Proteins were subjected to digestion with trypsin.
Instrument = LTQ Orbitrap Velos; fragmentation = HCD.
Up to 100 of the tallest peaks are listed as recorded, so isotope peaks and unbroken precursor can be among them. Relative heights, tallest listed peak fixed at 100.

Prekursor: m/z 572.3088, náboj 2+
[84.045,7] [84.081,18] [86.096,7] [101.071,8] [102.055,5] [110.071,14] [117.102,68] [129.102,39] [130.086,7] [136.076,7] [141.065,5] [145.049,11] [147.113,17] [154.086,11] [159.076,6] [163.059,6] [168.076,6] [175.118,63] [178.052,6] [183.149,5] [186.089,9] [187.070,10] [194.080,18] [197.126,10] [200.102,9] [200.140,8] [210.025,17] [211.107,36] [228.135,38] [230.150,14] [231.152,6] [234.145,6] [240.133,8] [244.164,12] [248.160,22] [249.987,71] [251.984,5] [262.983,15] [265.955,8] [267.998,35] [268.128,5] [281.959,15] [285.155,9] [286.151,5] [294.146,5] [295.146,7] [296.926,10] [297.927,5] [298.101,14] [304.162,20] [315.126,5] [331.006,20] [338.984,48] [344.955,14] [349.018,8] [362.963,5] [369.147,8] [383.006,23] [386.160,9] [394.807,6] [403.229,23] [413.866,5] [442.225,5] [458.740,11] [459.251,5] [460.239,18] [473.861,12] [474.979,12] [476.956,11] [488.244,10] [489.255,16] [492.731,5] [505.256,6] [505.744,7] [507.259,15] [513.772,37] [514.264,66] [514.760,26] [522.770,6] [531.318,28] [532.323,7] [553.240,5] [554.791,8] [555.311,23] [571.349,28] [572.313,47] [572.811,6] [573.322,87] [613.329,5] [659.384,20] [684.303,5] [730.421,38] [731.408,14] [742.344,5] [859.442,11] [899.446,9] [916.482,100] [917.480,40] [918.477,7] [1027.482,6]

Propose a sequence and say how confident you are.
VQGEAQKVER
Chance of being right: 99%
Not ruled out: -

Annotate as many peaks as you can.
[(84.045, "Imm-E-18"), (84.081, "Imm-K-17"), (101.071, "Imm-Q"), (102.055, "Imm-E"), (175.118, "y1"), (200.140, "a2"), (211.107, "b2-17"), (228.135, "b2"), (268.128, "b3-17"), (285.155, "b3"), (286.151, "y2-18"), (304.162, "y2"), (315.126, "int(QGE)"), (386.160, "int(QGEA)"), (403.229, "y3"), (458.740, "y8(2+)"), (513.772, "y9-18(2+)"), (514.264, "y9-17(2+)"), (514.760, "y9-17(2+) 13C"), (522.770, "y9(2+)"), (531.318, "y4"), (532.323, "y4 13C"), (572.313, "p(2+)"), (572.811, "p(2+) 13C"), (659.384, "y5"), (730.421, "y6"), (859.442, "y7"), (899.446, "y8-17"), (916.482, "y8"), (917.480, "y8 13C"), (918.477, "y8 13C2")]

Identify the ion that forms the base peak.
m/z 916.482, ion y8, the last 8 residues (GEAQKVER), charge 1+.

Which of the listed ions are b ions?
b2 and b3.

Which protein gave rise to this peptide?
IQ motif and SEC7 domain-containing protein 1 (Iqsec1, Q8R0S2), residues 615 to 624; it is shared, with other genes numbering 2.

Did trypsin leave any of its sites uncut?
Missed after K7; count 1.